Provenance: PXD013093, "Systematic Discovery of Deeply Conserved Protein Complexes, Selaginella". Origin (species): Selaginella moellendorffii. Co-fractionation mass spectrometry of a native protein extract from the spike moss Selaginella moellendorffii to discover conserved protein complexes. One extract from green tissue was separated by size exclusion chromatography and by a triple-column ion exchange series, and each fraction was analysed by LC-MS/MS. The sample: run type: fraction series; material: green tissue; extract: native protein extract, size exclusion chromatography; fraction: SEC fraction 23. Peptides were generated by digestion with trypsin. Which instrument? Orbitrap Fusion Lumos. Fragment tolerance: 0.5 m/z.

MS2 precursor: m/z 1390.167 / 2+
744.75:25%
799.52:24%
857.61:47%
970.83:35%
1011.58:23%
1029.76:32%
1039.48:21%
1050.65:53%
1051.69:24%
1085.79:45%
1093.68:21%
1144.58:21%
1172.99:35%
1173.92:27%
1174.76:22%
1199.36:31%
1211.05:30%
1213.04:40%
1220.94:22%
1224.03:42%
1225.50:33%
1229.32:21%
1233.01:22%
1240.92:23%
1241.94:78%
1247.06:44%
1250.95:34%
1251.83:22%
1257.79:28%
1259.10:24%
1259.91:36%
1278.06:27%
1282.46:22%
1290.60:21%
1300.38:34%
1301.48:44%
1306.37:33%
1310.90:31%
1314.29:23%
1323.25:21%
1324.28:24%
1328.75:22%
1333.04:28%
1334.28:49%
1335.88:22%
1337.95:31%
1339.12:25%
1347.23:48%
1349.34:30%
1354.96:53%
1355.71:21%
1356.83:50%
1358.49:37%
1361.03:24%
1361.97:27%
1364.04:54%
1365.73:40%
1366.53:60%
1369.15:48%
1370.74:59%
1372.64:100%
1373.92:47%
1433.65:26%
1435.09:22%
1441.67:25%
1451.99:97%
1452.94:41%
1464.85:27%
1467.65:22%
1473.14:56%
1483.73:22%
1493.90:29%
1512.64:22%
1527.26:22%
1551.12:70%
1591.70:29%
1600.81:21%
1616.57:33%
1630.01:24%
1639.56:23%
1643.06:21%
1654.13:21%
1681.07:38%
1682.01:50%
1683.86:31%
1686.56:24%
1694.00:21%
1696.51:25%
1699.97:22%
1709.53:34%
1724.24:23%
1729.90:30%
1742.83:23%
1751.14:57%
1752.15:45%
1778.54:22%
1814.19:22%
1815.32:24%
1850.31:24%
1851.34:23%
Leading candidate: DATSEILSLVAEVNSSLSEEQEWSR (90%)
Elemental formula: C117H187N31O47
Bond coverage: 9 of 24
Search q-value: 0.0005
From protein: MI domain-containing protein (SELMODRAFT_437322, D8QQ64)
Protein positions: 96-120
Protein's organism: Selaginella moellendorffii
Neutral mass: 2778.319 Da
Interpreted peaks:
799.52  b8-H2O
1029.76  b10
1050.65  y8
1051.69  y8 M+1
1247.06  y22^2
1250.95  y10
1251.83  y10 M+1
1333.04  y24^2
1337.95  y11
1339.12  y11 M+1
1451.99  y12
1452.94  y12 M+1
1551.12  y13
1751.14  y15
1752.15  y15 M+1
1850.31  y16
1851.34  y16 M+1